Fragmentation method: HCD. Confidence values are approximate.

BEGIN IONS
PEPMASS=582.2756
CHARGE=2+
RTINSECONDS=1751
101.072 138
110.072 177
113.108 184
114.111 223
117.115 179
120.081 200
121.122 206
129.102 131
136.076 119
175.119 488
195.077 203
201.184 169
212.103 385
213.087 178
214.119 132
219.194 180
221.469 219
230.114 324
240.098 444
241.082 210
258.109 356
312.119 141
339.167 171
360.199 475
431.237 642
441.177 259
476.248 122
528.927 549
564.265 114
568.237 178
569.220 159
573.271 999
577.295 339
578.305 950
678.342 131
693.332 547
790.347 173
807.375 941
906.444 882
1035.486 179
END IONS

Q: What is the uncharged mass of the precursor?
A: Take the m/z, subtract 1.00728, multiply what remains by 2, and you get 1162.537 Da.

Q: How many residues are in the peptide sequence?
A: Peptide length = 10 residues.

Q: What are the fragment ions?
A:
* 175.119 = y_1
* 360.199 = y_3
* 431.237 = y_4
* 578.305 = y_5
* 693.332 = y_6
* 807.375 = y_7
* 906.444 = y_8
* 1035.486 = y_9
* 258.109 = b_2
* 790.347 = y_7-NH3
* 240.098 = b_2-H2O
* 241.082 = b_2-NH3
* 339.167 = b_3-H2O
* 568.237 = b_5-H2O
* 569.220 = b_5-NH3
* 101.072 = a_1
* 230.114 = a_2
* 573.271 = precursor-H2O++
* 214.119 = internal VN
* 120.081 = immonium F

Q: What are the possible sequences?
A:
- QEVNDFAGQR (99%)

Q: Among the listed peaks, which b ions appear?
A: b2.

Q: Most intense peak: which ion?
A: The ion precursor-H2O++ gives the peak at m/z 573.271; it corresponds to the whole peptide after loss of water.

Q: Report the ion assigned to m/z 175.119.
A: The annotation at m/z 175.119 is y_1, which stands for the last residue (R), charge 1+.

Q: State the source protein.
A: Cdc42-interacting protein 4 (TRIP10, Q15642), residues 78 to 87.